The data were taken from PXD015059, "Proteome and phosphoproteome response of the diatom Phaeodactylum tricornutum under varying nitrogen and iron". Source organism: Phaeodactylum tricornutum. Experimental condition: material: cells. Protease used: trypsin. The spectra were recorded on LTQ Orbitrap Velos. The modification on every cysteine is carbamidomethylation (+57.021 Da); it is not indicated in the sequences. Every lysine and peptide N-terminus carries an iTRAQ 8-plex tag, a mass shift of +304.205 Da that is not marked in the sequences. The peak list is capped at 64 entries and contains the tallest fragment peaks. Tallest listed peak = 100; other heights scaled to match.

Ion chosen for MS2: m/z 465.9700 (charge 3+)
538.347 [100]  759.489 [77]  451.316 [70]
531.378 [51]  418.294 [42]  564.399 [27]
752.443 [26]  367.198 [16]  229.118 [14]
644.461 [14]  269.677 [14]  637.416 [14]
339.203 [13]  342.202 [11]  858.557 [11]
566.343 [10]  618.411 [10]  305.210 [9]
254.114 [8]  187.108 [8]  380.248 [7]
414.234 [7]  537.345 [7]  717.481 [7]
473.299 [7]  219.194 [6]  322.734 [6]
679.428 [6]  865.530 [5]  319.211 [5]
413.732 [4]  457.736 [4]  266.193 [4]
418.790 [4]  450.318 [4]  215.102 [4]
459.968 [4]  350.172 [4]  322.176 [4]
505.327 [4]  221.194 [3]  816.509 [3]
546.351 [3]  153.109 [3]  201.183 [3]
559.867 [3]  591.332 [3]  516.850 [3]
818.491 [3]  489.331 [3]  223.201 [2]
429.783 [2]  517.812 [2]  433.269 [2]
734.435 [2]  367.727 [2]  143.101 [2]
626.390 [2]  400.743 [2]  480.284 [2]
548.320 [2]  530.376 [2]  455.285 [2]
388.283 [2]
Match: IILDVSK (99%)
Modified residues: only the fixed ones
Explained intensity: 68%
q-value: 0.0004
From protein: Uncharacterized protein (PTTT1_LOCUS2005, A0A8J9S1M4)
Residues: 758-764
Organism: Phaeodactylum tricornutum
Observed mass: 1394.888 Da
Order not fixed by the main ion series: none
Ion assignments: 451.316 -> y1; 538.347 -> y2; 269.677 -> y2^2; 637.416 -> y3; 319.211 -> y3^2; 752.443 -> y4; 865.530 -> y5; 433.269 -> y5^2; 418.294 -> b1; 531.378 -> b2; 644.461 -> b3; 759.489 -> b4; 858.557 -> b5; 734.435 -> y4-18; 459.968 -> precursor-18^3; 187.108 -> internal VS; 215.102 -> internal DV; 229.118 -> internal LD; 342.202 -> internal ILD; 305.210 -> tag ion